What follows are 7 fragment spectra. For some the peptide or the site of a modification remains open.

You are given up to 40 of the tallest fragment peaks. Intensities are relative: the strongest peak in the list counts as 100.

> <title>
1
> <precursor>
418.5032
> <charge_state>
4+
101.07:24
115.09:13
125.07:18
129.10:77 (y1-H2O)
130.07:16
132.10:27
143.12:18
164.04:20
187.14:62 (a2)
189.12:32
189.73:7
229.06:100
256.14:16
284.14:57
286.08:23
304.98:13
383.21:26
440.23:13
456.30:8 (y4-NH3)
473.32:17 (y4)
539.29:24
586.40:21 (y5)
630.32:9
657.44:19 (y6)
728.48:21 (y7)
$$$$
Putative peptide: TLGRLSSEVAAILRGK
Estimated probability: 90%

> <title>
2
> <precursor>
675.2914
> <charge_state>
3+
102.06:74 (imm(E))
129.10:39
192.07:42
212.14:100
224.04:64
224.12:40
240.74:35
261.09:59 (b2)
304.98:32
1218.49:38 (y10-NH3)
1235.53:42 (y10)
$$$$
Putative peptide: MEIGSAEAPEESDNM[Oxidation]EIR
Estimated probability: 60%
Other contenders: another sequence or form (40%)

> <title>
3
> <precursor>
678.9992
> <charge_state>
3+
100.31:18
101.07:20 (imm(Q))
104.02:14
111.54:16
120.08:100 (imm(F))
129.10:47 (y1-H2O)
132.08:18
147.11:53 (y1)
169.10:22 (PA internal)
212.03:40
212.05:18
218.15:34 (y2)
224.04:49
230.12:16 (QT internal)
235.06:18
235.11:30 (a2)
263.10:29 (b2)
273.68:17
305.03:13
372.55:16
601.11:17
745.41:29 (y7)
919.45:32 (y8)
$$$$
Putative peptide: FDQTPALNQTC[+71.0371]DIGEIAK
Estimated probability: 90%

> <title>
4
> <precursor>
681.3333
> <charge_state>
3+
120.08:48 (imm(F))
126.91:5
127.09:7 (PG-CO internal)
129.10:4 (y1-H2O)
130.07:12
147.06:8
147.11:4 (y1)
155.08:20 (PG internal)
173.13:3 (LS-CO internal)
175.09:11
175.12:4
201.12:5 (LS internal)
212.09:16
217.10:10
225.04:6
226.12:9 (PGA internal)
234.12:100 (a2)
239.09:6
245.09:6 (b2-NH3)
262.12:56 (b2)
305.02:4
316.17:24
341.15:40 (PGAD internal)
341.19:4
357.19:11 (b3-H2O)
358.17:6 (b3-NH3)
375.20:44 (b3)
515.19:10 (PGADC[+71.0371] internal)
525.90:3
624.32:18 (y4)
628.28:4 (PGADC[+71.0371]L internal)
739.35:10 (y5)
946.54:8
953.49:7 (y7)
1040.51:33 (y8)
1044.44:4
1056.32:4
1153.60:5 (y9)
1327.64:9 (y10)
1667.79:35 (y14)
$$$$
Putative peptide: NFLPGADC[+71.0371]LSTIDC[+71.0371]FRK
Estimated probability: 90%

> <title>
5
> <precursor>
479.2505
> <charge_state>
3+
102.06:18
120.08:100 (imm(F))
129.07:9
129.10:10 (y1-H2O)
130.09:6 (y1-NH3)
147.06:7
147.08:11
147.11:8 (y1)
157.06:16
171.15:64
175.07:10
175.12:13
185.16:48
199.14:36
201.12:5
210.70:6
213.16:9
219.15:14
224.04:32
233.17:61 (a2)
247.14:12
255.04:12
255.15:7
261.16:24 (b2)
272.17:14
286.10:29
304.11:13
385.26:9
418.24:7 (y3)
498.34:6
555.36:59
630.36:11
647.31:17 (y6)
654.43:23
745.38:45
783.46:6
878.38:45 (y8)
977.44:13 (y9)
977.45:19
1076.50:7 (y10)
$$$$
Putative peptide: LFVVVGC[+71.0371]GGDRDK
Estimated probability: 90%

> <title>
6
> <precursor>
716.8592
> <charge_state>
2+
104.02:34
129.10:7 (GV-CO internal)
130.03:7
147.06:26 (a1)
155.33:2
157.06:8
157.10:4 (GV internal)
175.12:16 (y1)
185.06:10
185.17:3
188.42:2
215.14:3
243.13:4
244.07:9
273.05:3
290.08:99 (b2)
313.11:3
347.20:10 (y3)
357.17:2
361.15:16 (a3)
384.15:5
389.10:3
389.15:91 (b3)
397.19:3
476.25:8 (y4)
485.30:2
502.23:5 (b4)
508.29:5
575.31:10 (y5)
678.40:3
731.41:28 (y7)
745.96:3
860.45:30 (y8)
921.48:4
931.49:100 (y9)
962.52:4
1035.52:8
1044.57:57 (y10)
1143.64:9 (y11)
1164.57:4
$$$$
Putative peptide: C[+71.0371]DVIAEGVVEATR
Estimated probability: 90%

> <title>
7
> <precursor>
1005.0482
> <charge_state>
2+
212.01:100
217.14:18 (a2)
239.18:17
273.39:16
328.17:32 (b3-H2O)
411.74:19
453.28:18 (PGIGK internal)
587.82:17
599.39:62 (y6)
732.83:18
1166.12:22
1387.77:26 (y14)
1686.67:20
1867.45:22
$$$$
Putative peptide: MLTYIGNVTVNGFPGIGKK
Estimated probability: 60%
Other contenders: another sequence or form (40%)

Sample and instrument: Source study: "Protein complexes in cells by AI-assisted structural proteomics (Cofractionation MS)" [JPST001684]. The sample under study is from Bacillus subtilis subsp. subtilis str. 168. Cleaved with trypsin. The instrument was Q Exactive.